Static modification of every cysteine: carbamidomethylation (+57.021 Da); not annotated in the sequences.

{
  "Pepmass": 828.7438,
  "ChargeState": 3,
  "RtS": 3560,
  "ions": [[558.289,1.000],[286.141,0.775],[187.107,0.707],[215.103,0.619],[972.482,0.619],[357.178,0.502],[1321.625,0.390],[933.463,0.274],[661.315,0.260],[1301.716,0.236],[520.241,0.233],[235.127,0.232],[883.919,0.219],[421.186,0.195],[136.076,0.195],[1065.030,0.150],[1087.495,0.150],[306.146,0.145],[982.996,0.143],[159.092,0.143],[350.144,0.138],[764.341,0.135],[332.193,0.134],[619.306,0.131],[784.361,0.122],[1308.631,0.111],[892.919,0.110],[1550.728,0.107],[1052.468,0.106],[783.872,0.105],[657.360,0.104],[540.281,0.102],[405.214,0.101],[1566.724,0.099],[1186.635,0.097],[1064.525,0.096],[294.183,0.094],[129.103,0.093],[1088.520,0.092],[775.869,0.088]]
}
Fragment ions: 332.193 y3+, 558.289 y5+, 657.360 y6+, 972.482 y9+, 1321.625 y12+, 661.315 y12++, 1566.724 y15+, 783.872 y15++, 883.919 y17++, 933.463 y18++, 982.996 y19++, 1064.525 y20++, 215.103 b2+, 286.141 b3+, 357.178 b4+, 520.241 b5+, 619.306 b6+, 129.103 y1-H2O+, 540.281 y5-H2O+, 187.107 a2+, 306.146 int(AAY), 350.144 int(PHD), 405.214 int(VAAY), 136.076 Y immonium, 1065.030 y20++ M+1
First choice: DVAAYVVSLSGTPHDPSMVPEGQK
How sure: 0.99
PTMs: none | Elemental formula: C108H170N28O37S | Calculated mass: 2483.2002 Da | From protein: Cbb3-type cytochrome c oxidase subunit (ccoP, Q57F00) | Location: 187-210 | Organism: Brucella abortus | Observed mass: 2483.210 Da | Residues the ladder does not order: D1-V2, S8-L9, S10-T12, P13-D15, P16-M18, P20-E21, G22-K24

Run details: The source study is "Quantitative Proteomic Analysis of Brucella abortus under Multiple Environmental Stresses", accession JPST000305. organism=Brucella abortus. Recorded for this sample: strain: 104-M; material: cells. Proteins were proteolysed with trypsin. Instrument used: Q Exactive.